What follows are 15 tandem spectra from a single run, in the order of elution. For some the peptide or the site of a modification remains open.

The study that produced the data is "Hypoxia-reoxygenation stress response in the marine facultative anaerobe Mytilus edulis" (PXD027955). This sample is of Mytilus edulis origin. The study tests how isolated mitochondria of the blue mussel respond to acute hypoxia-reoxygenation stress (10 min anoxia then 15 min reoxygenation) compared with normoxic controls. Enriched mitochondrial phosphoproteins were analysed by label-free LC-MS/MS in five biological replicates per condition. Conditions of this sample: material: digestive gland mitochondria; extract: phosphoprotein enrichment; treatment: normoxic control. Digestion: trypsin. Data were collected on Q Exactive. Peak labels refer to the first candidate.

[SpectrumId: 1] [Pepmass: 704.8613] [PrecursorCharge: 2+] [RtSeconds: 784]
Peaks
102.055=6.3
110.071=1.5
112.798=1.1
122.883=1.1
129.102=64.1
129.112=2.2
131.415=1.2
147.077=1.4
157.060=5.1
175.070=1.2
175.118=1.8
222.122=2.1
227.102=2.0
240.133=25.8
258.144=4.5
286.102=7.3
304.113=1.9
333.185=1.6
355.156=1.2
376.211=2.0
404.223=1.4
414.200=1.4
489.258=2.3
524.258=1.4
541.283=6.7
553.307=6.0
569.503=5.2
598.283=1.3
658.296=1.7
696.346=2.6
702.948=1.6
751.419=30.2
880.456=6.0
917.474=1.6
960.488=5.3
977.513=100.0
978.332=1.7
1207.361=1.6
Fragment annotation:
175.118	y1 +R
333.185	y3 +AS
404.223	y4 +A
541.283	y5 +H
751.419	y7 +PL
376.211	y7^2+
880.456	y8 +E
977.513	y9 +P
489.258	y9^2+
553.307	y10^2+ +K
175.070	b2 +SS
304.113	b3 +E
658.296	b6 +KPE
524.258	y5-NH3
960.488	y9-NH3
157.060	b2-H2O
286.102	b3-H2O
414.200	b4-H2O
147.077	a2
696.346	precursor-NH3^2+
227.102	internal PE
240.133	internal EK-H2O
258.144	internal EK
102.055	immonium E
110.071	immonium H
129.112	immonium R
Likeliest peptide: SSEKPEPLHAASR
Match confidence: confident
Precursor mass error: -1.8 ppm | Share of listed intensity explained: 73% | Protein's organism: Mytilus edulis | Order not fixed by the main ion series: P7-L8, A11-S12

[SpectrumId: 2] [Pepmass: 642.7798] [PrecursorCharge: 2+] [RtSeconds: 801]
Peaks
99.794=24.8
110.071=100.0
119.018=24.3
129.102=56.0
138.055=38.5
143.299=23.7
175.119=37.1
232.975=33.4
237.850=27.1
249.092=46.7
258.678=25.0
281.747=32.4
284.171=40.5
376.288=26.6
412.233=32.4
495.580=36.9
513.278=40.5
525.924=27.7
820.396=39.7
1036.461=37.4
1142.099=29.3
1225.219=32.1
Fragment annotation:
284.171	y2 +HK
412.233	y4 +GA
513.278	y5 +T
820.396	y8 +SGY
1036.461	y10 +DT
249.092	b2 +M[Oxidation]T
129.102	y1-H2O
110.071	immonium H
Likeliest peptide: M[Oxidation]TDTSGYTGAHK
Match confidence: probable
Precursor mass error: -0.1 ppm | Share of listed intensity explained: 48% | Order not fixed by the main ion series: M1-T2, D3-T4, S5-Y7, G9-A10, H11-K12

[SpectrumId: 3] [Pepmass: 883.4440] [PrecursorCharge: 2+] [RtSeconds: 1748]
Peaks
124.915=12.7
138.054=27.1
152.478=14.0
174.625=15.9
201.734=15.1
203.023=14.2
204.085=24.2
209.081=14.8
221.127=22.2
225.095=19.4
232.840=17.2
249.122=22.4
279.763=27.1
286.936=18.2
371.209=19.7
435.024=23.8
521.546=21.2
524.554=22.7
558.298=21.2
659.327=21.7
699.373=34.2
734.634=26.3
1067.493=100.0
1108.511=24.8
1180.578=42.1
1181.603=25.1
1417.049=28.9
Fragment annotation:
371.209	y3 +HSK
1067.493	y9
1180.578	y10 +L
659.327	y11^2+ +H
249.122	b2 +TF
699.373	b6
221.127	a2
Likeliest peptide: TFVTHLATVC[Carbamidomethyl]HQHSK
Match confidence: probable
Precursor mass error: +0.3 ppm | Share of listed intensity explained: 39% | Protein's organism: Mytilus edulis | Order not fixed by the main ion series: T1-F2, V3-T4, A7-Q12, H13-K15

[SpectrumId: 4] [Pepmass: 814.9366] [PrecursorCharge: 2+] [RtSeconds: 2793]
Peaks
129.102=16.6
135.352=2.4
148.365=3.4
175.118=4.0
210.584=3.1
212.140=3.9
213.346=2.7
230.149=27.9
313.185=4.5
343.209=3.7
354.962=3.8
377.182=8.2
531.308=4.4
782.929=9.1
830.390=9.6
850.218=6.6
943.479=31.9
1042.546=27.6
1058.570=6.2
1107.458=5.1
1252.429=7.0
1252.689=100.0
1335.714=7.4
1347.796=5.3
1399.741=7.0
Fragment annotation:
175.118	y1 +R
343.209	y3 +AP
830.390	y7
943.479	y8 +I
1042.546	y9 +V
1252.689	y11 +PL
1399.741	y12 +M[Oxidation]
230.149	b2 +TK
377.182	b3 +M[Oxidation]
1335.714	y12-CH4SO
212.140	b2-H2O
313.185	b3-CH4SO
Likeliest peptide: TKM[Oxidation]PLVITEEQAPR
Match confidence: confident
Precursor mass error: -1.0 ppm | Share of listed intensity explained: 76% | Protein's organism: Mytilus edulis | Order not fixed by the main ion series: T1-K2, P4-L5, T8-Q11, A12-P13

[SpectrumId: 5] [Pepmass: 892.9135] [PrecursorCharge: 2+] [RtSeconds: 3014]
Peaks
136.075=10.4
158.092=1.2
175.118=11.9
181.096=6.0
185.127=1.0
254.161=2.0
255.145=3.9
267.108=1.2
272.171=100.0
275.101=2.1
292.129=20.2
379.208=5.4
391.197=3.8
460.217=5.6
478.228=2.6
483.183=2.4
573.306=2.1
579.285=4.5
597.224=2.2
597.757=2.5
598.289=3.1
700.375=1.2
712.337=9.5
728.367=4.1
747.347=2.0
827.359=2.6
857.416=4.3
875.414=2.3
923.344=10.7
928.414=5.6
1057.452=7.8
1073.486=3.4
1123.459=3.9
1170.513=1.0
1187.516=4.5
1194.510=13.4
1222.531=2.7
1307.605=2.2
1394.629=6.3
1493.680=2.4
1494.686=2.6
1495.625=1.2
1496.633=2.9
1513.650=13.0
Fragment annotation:
175.118	y1 +R
272.171	y2 +P
598.289	y5 +PND
712.337	y6 +N
827.359	y7 +D
928.414	y8 +T
1057.452	y9 +E
1194.510	y10 +H
597.757	y10^2+
1307.605	y11 +I
1394.629	y12 +S
1493.680	y13 +V
747.347	y13^2+
292.129	b2 +YQ
391.197	b3 +V
478.228	b4 +S
728.367	b6 +IH
857.416	b7 +E
1073.486	b9 +TD
1187.516	b10 +N
1513.650	b13 +PND
158.092	y1-NH3
254.161	y2-H2O
255.145	y2-NH3
275.101	b2-NH3
460.217	b4-H2O
573.306	b5-H2O
1170.513	b10-NH3
1495.625	b13-H2O
1496.633	b13-NH3
700.375	a6
267.108	internal HE
483.183	internal HETD
136.075	immonium Y
1494.686	y13 M+1
Likeliest peptide: YQVSIHETDNPNDPR
Match confidence: confident
Precursor mass error: -0.1 ppm | Share of listed intensity explained: 87% | Order not fixed by the main ion series: Y1-Q2, P11-D13

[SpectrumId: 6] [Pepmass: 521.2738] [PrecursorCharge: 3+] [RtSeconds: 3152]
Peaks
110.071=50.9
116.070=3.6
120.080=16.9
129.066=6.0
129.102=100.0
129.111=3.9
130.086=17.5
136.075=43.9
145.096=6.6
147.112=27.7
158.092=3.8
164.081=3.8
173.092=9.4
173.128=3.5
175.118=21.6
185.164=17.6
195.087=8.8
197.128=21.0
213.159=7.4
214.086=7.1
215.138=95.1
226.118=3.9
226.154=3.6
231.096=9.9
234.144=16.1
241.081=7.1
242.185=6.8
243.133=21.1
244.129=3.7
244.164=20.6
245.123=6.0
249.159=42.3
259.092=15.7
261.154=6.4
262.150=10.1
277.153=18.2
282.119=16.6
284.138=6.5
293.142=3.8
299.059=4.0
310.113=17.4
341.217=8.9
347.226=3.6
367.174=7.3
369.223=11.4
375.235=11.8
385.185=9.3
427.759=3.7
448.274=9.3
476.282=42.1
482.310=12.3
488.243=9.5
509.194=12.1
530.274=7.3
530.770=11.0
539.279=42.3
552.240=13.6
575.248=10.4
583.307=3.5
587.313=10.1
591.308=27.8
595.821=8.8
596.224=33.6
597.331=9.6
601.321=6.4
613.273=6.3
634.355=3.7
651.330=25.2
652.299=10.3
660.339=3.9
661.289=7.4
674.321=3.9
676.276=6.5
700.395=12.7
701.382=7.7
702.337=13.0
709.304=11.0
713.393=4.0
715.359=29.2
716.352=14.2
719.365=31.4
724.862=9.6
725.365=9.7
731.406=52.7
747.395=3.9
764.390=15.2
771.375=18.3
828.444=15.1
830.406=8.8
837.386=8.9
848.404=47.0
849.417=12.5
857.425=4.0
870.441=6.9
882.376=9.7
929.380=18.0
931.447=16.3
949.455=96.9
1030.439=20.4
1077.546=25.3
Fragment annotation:
175.118	y1 +R
262.150	y2 +S
375.235	y3 +L
476.282	y4 +T
591.308	y5 +D
719.365	y6 +Q
848.404	y7 +E
949.455	y8 +T
1077.546	y9 +K
539.279	y9^2+
595.821	y10^2+ +I
660.339	y11^2+ +E
724.862	y12^2+ +E
243.133	b2 +LE
158.092	y1-NH3
245.123	y2-NH3
702.337	y6-NH3
931.447	y8-H2O
530.274	y9-H2O^2+
530.770	y9-NH3^2+
587.313	y10-NH3^2+
651.330	y11-H2O^2+
716.352	y12-NH3^2+
215.138	a2
129.111	immonium R
725.365	y12^2+ M+1
Likeliest peptide: LEEIKTEQDTLSR
Match confidence: confident
Precursor mass error: +0.0 ppm | Share of listed intensity explained: 38% | Protein's organism: Mytilus edulis | Order not fixed by the main ion series: none

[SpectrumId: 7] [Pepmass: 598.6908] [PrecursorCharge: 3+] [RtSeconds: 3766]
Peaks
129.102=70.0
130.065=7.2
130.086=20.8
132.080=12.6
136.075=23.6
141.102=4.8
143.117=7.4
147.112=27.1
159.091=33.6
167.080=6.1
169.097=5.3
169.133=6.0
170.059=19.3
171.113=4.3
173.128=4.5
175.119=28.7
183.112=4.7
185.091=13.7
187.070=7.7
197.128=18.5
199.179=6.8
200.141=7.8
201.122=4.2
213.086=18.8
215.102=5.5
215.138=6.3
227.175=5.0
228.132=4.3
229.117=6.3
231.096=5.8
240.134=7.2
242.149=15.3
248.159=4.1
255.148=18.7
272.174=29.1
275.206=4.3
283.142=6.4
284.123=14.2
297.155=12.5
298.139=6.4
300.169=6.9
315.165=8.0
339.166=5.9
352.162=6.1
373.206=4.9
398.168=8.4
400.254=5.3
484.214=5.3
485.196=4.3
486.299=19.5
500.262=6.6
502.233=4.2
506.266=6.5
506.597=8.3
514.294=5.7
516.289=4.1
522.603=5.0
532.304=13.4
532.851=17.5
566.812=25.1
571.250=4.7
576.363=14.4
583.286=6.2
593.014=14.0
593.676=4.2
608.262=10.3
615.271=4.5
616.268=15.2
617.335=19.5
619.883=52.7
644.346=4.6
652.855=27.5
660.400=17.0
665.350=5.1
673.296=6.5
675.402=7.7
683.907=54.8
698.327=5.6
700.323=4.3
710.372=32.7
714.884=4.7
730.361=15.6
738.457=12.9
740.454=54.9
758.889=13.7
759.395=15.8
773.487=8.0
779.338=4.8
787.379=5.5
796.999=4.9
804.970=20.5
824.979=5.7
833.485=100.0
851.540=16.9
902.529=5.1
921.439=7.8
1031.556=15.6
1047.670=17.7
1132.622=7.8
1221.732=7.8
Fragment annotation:
175.119	y1 +R
486.299	y4 +PTL
532.851	y9^2+
576.363	y10^2+ +S
619.883	y11^2+ +S
683.907	y12^2+ +Q
740.454	y13^2+ +L
804.970	y14^2+ +E
833.485	y15^2+ +G
315.165	b3 +KGE
730.361	b7
738.457	y6-NH3
851.540	y7-NH3
1047.670	y9-NH3
1221.732	y11-NH3
675.402	y12-NH3^2+
824.979	y15-NH3^2+
169.097	b2-NH3
297.155	b3-H2O
298.139	b3-NH3
593.014	precursor-NH3^3+
Likeliest peptide: KGELQSSPVLIRPTLR
Match confidence: confident
Precursor mass error: -1.0 ppm | Share of listed intensity explained: 37% | Order not fixed by the main ion series: P8-R12, P13-L15

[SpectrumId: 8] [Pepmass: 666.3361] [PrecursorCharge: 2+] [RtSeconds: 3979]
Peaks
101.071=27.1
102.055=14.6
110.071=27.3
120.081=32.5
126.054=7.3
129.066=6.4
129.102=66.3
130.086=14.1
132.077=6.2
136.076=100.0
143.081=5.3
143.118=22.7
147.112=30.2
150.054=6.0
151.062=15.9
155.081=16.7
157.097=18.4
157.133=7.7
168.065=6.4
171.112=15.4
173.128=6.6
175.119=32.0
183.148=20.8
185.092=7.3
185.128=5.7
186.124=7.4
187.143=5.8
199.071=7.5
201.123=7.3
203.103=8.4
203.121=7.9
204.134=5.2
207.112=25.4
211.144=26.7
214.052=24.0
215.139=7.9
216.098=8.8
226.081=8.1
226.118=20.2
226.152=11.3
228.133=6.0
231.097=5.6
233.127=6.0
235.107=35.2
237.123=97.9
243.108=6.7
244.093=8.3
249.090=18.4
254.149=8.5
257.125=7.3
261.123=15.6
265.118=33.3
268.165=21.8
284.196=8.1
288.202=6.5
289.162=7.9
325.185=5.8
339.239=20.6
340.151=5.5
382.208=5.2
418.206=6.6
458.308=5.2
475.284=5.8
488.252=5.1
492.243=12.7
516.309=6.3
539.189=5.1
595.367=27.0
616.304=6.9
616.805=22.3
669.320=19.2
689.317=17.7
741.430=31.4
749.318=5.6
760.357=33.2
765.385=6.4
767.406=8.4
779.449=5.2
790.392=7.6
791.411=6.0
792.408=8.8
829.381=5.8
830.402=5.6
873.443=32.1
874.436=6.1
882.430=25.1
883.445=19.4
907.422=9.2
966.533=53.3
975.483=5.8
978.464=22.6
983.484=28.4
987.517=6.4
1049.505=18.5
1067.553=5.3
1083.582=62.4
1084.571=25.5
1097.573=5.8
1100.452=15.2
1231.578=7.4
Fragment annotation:
175.119	y1 +R
289.162	y2 +N
418.206	y3 +E
689.317	y6 +GVD
760.357	y7 +A
873.443	y8 +L
1083.582	y10 +PL
249.090	b2 +TM[Oxidation]
185.092	b2-CH4SO
102.055	immonium E
Likeliest peptide: TM[Oxidation]PLLAGVDENR
Match confidence: probable
Precursor mass error: +1.9 ppm | Share of listed intensity explained: 14% | Order not fixed by the main ion series: T1-M2, P3-L4, G7-D9

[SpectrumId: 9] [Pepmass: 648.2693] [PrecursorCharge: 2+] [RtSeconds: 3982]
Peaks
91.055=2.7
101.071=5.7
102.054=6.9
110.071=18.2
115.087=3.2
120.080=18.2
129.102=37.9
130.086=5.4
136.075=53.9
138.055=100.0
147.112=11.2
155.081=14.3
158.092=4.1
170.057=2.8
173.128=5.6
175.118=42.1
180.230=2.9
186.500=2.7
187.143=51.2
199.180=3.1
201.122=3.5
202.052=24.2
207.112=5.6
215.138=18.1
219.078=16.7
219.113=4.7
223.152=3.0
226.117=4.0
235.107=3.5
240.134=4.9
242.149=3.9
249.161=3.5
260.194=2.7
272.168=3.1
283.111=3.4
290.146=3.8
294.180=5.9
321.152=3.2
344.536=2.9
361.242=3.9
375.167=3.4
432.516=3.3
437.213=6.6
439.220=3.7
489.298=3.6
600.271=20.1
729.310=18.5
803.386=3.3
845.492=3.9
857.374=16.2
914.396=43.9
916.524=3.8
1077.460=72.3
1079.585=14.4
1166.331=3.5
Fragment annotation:
175.118	y1 +R
290.146	y2 +D
437.213	y3 +F
600.271	y4 +Y
729.310	y5 +E
857.374	y6 +Q
914.396	y7 +G
1077.460	y8 +Y
219.078	b2 +AM[Oxidation]
158.092	y1-NH3
155.081	b2-CH4SO
375.167	b4-CH4SO
101.071	immonium Q
102.054	immonium E
120.080	immonium F
136.075	immonium Y
Likeliest peptide: AM[Oxidation]YGQEYFDR
Match confidence: confident
Precursor mass error: -3.7 ppm | Share of listed intensity explained: 47% | Protein's organism: Mytilus edulis | Order not fixed by the main ion series: A1-M2

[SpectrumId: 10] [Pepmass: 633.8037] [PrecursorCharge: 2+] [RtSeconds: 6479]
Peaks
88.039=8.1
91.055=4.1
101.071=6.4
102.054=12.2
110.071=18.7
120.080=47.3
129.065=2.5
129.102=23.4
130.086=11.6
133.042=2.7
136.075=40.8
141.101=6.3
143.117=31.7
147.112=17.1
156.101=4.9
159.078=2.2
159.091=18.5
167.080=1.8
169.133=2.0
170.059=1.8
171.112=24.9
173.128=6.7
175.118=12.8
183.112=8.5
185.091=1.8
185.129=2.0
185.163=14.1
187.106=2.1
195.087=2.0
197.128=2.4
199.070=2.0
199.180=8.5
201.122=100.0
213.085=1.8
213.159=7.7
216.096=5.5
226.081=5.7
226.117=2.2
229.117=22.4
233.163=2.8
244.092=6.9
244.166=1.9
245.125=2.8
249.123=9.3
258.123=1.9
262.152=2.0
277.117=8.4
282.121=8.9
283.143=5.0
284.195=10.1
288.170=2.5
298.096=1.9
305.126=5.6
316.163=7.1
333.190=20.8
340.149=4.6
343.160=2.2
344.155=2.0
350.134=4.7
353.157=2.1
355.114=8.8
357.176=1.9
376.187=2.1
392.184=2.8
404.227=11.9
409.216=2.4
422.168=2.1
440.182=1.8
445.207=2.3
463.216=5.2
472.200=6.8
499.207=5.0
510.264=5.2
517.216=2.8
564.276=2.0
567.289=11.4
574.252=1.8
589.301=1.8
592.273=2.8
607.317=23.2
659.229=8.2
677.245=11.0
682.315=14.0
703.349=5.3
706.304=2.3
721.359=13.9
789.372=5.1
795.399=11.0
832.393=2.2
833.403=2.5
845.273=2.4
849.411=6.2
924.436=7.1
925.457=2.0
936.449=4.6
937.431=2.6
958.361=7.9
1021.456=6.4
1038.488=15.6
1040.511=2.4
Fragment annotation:
147.112	y1 +K
333.190	y2 +W
404.227	y3 +A
567.289	y4 +Y
682.315	y5 +D
795.399	y6 +L
924.436	y7 +E
1038.488	y8 +N
229.117	b2 +DL
343.160	b3 +N
472.200	b4 +E
129.102	y1-H2O
130.086	y1-NH3
316.163	y2-NH3
1021.456	y8-NH3
88.039	a1
201.122	a2
350.134	internal DYA
357.176	internal LNE
463.216	internal LDYA
102.054	immonium E
136.075	immonium Y
159.091	immonium W
Likeliest peptide: DLNELDYAWK
Match confidence: confident
Precursor mass error: +0.0 ppm | Share of listed intensity explained: 45% | Protein's organism: Mytilus edulis | Order not fixed by the main ion series: D1-L2

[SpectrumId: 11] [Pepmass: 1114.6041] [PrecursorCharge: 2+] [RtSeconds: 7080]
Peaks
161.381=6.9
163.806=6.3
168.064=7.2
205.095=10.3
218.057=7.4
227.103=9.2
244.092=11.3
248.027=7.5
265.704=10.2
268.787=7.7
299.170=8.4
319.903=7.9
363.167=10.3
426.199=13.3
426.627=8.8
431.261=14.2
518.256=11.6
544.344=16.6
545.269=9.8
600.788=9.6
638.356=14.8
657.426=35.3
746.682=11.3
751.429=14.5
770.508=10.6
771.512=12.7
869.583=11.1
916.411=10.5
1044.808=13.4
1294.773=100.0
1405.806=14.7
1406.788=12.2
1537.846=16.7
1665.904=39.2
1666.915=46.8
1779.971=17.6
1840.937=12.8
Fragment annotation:
431.261	y4
544.344	y5 +I
657.426	y6 +L
770.508	y7 +L
869.583	y8 +V
1294.773	y12
1537.846	y14 +DQ
1665.904	y16 +GA
205.095	b2 +FG
363.167	b4 +AS
1405.806	y13-NH3
545.269	b6-H2O
916.411	b10-H2O
227.103	internal PE
244.092	internal DQ
299.170	internal AQV
426.199	internal QPEA
1666.915	y16 M+1
Likeliest peptide: FGASSLGADQPEAQVLLINAVK
Match confidence: probable
Precursor mass error: +3.9 ppm | Share of listed intensity explained: 66% | Protein's organism: Mytilus edulis | Order not fixed by the main ion series: F1-G2, A3-S4, S5-L6, G7-A8, D9-Q10, P11-Q14, N19-K22

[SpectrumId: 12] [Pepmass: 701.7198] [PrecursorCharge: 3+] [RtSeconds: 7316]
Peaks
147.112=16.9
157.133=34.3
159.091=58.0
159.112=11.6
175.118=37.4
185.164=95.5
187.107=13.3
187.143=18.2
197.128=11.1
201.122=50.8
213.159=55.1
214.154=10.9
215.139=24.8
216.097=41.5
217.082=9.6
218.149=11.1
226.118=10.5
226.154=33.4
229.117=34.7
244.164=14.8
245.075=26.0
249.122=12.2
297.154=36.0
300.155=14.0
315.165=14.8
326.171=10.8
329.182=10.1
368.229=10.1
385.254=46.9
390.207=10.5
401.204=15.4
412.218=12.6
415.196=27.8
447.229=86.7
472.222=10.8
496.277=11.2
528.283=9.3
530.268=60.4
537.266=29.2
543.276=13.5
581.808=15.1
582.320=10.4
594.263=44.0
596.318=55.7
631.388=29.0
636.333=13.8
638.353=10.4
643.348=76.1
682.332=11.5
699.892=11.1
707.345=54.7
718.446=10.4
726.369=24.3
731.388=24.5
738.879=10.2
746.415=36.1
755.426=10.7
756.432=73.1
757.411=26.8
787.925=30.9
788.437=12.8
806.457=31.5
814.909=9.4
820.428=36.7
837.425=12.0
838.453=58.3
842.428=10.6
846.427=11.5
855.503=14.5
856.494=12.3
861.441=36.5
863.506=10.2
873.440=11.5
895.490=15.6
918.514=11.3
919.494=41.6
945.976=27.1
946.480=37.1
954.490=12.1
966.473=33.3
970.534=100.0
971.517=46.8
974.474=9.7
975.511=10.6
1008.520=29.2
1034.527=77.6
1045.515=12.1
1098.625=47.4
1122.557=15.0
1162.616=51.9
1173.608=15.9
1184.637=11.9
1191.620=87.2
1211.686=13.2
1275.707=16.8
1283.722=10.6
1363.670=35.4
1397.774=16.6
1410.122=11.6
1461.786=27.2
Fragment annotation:
175.118	y1 +R
390.207	y4 +GGT
447.229	y5 +G
594.263	y6 +M[Oxidation]
707.345	y7 +L
820.428	y8 +I
919.494	y9 +V
1034.527	y10 +D
1162.616	y11 +K
581.808	y11^2+
1275.707	y12 +I
638.353	y12^2+
1461.786	y14 +GE
731.388	y14^2+
787.925	y15^2+ +L
838.453	y16^2+ +T
187.107	b2 +VS
315.165	b3 +Q
1184.637	b11
1283.722	b12 +V
530.268	y6-CH4SO
643.348	y7-CH4SO
756.432	y8-CH4SO
855.503	y9-CH4SO
1098.625	y11-CH4SO
1397.774	y14-CH4SO
806.457	y16-CH4SO^2+
297.154	b3-H2O
159.112	a2
216.097	internal GGT
300.155	internal LGE
329.182	internal SQI
401.204	internal TLGE
Likeliest peptide: VSQITLGEIKDVILM[Oxidation]GGGTR
Match confidence: confident
Precursor mass error: -1.4 ppm | Share of listed intensity explained: 41% | Protein's organism: Mytilus edulis | Order not fixed by the main ion series: V1-S2, G7-E8, G17-T19

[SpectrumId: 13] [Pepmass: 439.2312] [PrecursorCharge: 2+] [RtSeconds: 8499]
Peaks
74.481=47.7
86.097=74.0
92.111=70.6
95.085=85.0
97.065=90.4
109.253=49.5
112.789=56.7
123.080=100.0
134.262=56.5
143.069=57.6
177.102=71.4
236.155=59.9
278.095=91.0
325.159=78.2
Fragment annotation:
325.159	b3 +[Gln->pyro-Glu]-QGR
Likeliest peptide: [Gln->pyro-Glu]-QGRDKYK
Match confidence: possible

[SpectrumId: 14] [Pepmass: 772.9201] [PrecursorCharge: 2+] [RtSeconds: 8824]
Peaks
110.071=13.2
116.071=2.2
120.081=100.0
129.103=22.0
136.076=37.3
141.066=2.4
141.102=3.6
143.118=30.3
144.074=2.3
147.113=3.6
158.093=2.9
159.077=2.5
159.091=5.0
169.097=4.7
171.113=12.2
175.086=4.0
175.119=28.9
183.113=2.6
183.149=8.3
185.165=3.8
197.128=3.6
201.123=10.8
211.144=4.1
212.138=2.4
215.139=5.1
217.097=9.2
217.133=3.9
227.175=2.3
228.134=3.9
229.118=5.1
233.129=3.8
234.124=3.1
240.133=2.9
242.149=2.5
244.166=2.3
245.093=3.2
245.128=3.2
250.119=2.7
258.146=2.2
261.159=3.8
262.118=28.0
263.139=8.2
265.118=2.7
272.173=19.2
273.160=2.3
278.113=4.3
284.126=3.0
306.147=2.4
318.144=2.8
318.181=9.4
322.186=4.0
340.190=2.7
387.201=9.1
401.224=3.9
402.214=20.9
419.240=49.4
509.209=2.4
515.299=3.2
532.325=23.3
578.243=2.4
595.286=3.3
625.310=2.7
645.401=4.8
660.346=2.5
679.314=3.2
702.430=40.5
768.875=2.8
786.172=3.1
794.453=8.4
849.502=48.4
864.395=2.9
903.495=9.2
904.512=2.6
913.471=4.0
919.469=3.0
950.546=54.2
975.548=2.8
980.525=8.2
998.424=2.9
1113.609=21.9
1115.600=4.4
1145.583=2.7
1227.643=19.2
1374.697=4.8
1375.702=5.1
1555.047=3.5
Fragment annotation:
175.119	y1 +R
322.186	y2 +F
419.240	y3 +P
532.325	y4 +L
645.401	y5 +L
702.430	y6 +G
849.502	y7 +F
950.546	y8 +T
1113.609	y9 +Y
1227.643	y10 +N
171.113	b2 +GI
318.181	b3 +F
595.286	b5 +NY
158.093	y1-NH3
402.214	y3-NH3
515.299	y4-NH3
679.314	b6-NH3
143.118	a2
183.149	internal LP-CO
211.144	internal LP
217.133	internal PF-CO
227.175	internal LL
234.124	internal FN-CO
245.128	internal PF
250.119	internal NY-CO
261.159	internal IF
262.118	internal FN
265.118	internal YT
278.113	internal NY
306.147	internal TFG
120.081	immonium F
136.076	immonium Y
Likeliest peptide: GIFNYTFGLLPFR
Match confidence: confident
Precursor mass error: +4.5 ppm | Share of listed intensity explained: 69% | Protein's organism: Mytilus edulis | Order not fixed by the main ion series: G1-I2

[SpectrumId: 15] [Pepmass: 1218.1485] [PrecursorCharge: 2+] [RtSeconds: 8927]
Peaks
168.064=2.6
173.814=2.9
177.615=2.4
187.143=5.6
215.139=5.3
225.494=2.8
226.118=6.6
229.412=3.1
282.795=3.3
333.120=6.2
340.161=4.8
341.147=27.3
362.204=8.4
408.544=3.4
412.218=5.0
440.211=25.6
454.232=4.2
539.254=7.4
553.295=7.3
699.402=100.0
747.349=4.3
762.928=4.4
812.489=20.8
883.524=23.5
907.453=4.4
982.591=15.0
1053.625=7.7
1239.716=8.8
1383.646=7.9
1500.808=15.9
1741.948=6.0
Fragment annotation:
699.402	y6
812.489	y7 +L
883.524	y8 +A
982.591	y9 +V
1053.625	y10 +A
1239.716	y11 +W
1500.808	y13 +FN
1741.948	y16 +AGI
215.139	b2 +TL
362.204	b3 +F
747.349	b8-H2O
187.143	a2
226.118	internal PQ
333.120	internal AGGM[Oxidation]
341.147	internal PQD
440.211	internal PQDV
454.232	internal LPQD
553.295	internal PQDVL
Likeliest peptide: TLFAGGM[Oxidation]AGIFNWAVALPQDVLK
Match confidence: probable
Precursor mass error: +4.3 ppm | Share of listed intensity explained: 85% | Protein's organism: Mytilus edulis | Order not fixed by the main ion series: T1-L2, A4-M7, A8-I10, F11-N12, P18-K23